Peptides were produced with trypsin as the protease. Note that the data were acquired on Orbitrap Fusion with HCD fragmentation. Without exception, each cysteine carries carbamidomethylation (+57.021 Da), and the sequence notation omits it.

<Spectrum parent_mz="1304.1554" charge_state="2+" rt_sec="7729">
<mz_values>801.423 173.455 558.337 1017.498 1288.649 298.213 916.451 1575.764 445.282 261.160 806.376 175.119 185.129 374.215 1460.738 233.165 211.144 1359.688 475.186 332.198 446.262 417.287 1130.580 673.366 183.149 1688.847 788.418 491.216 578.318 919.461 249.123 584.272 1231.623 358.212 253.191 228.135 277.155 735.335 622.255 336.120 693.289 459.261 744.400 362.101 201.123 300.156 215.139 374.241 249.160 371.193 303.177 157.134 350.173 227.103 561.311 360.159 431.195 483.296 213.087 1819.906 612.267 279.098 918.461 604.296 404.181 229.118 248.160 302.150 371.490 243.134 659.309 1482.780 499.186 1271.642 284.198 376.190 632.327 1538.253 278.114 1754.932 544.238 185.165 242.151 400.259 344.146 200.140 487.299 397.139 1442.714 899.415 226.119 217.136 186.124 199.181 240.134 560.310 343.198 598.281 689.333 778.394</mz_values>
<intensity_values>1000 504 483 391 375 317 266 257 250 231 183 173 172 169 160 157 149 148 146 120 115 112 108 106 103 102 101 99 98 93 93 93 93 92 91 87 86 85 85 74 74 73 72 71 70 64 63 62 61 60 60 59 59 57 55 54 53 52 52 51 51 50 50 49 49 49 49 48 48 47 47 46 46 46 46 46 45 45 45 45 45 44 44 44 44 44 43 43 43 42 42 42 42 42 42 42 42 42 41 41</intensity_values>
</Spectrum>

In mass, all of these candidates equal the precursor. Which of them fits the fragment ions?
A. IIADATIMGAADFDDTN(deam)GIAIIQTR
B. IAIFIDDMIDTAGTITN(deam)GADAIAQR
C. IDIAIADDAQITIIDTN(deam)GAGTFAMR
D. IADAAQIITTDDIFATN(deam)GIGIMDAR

It is B, IAIFIDDMIDTAGTITN(deam)GADAIAQR.

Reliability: confident
Peak labels: y1 at 175.119; y2 at 303.177; y3 at 374.215; y4 at 487.299; y5 at 558.337; y6 at 673.366; y7 at 744.400; y8 at 801.423; y9 at 916.451; y10 at 1017.498; y11 at 1130.580; y12 at 1231.623; y13 at 1288.649; y14 at 1359.688; y15 at 1460.738; y16 at 1575.764; y17 at 1688.847; b2 at 185.129; b3 at 298.213; b4 at 445.282; b7 at 788.418; b8 at 919.461; y9-NH3 at 899.415; y15-H2O at 1442.714; a2 at 157.134; a4 at 417.287; int(ID-CO) at 201.123; int(TI) at 215.139; int(ID) at 229.118; int(IF-CO) at 233.165; int(IF) at 261.160; int(DAI) at 300.156; int(AIF) at 332.198; int(AGTI) at 343.198; int(IDD) at 344.146; int(DMI) at 360.159; int(DDM) at 362.101; int(ADAI) at 371.193; int(IFI) at 374.241; int(FID) at 376.190; int(IDDM) at 475.186; int(FIDD) at 491.216